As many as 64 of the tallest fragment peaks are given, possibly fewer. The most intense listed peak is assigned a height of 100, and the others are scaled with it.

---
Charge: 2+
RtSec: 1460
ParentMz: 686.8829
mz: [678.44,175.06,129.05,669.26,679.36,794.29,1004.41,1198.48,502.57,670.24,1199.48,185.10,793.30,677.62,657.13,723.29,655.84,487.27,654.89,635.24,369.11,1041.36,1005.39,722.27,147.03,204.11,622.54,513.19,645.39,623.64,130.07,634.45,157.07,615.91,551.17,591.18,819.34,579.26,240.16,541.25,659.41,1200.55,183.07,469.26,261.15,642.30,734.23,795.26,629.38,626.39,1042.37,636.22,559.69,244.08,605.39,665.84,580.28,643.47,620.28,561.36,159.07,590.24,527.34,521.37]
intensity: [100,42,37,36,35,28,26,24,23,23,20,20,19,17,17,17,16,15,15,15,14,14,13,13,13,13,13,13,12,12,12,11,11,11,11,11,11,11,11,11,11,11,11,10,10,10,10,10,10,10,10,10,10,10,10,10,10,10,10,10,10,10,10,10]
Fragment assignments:
y1 +K: 147.03
y2 +N: 261.15
y4 +PE: 487.27
y2-NH3: 244.08
y4-H2O: 469.26
a1 or y1-H2O: 129.05
p-H2O(2+): 677.62
Best hit: RAEMKIRPENK with an M+1 precursor - 85%; or none of these - 15%
Molecular formula: C57H102N20O17S; Calculated monoisotopic mass: 1370.7453 Da; Observed mass: 1371.751 Da (M+1 peak); Stretches of unproven order: R1-R7, P8-E9

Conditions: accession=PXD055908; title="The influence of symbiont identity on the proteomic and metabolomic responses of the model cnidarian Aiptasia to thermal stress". Sample species: Exaiptasia diaphana. Host fraction separated from symbionts by centrifugation, freeze-dried; proteins from metabolite-extraction pellet by filter-aided prep (SDC, reduction, alkylation, trypsin), C18 desalting; nanoLC C18 gradient, Orbitrap Fusion Lumos DDA top-20 HCD, ion-trap MS2. Sample details: material: host tissue fraction (symbionts removed). The proteins were cleaved with trypsin. Recorded with HCD fragmentation (instrument: Orbitrap Fusion Lumos). Low-resolution MS/MS; allow 0.5 m/z on fragment masses.